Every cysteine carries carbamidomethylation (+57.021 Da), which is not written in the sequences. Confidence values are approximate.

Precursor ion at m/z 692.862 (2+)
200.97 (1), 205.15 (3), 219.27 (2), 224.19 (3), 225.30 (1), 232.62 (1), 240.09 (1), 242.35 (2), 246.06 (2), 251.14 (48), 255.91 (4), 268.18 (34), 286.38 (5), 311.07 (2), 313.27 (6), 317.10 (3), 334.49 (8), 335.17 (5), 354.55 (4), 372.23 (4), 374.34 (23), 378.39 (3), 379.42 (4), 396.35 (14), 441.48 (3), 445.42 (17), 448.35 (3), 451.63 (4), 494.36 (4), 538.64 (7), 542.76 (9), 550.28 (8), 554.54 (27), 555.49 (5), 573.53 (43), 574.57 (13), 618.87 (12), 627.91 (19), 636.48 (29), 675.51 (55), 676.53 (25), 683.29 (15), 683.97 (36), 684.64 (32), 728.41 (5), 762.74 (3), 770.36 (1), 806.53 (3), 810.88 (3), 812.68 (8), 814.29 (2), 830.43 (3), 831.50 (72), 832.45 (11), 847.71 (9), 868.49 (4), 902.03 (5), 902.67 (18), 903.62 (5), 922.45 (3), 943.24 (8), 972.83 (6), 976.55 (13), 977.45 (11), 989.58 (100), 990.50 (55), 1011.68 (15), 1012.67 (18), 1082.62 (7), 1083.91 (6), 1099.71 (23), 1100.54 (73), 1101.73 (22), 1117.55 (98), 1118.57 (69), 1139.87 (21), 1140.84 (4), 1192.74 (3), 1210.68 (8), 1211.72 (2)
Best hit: (+26)-LKQSAEEQAQAR
Chance of being right: 0.75
Measured neutral mass: 1383.709 Da
Ions assigned: [(268.18, "b2"), (374.34, "y3"), (378.39, "b3-H2O"), (379.42, "b3-NH3"), (396.35, "b3"), (445.42, "y4"), (554.54, "b5"), (573.53, "y5"), (574.57, "y5 iso1"), (683.97, "precursor-H2O++"), (812.68, "b7"), (831.50, "y7"), (832.45, "y7 iso1"), (902.67, "y8"), (903.62, "y8 iso1"), (922.45, "b8-H2O"), (989.58, "y9"), (990.50, "y9 iso1"), (1011.68, "b9"), (1099.71, "y10-H2O"), (1117.55, "y10"), (1118.57, "y10 iso1"), (1139.87, "b10"), (1140.84, "b10 iso1"), (1192.74, "b11-H2O"), (1210.68, "b11"), (1211.72, "b11 iso1")]

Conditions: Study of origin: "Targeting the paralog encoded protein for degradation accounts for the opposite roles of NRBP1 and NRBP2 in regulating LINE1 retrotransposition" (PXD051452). Organism: Homo sapiens. Experimental condition: strain: MCF-7; material: cells; extract: immunoprecipitate, in-gel trypsin digest. Protease: trypsin. Fragments were measured at unit resolution, so match them within 0.5 m/z.